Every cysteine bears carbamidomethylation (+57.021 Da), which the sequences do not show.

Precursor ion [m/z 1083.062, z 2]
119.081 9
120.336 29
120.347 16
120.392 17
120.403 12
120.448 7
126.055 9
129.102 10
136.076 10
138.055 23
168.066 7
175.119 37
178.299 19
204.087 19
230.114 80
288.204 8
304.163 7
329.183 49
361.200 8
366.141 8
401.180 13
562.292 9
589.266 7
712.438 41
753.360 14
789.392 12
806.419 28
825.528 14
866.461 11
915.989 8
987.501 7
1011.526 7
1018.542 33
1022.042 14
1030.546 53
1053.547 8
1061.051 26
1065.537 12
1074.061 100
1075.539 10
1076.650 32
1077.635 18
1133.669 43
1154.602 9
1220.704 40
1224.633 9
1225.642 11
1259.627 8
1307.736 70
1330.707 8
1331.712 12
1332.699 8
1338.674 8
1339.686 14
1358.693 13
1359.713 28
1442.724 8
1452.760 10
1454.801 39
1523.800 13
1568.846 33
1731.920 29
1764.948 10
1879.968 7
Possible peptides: none found
Measured neutral mass: 2164.109 Da

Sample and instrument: Protease: trypsin. Data were collected with HCD fragmentation on Orbitrap Fusion Lumos.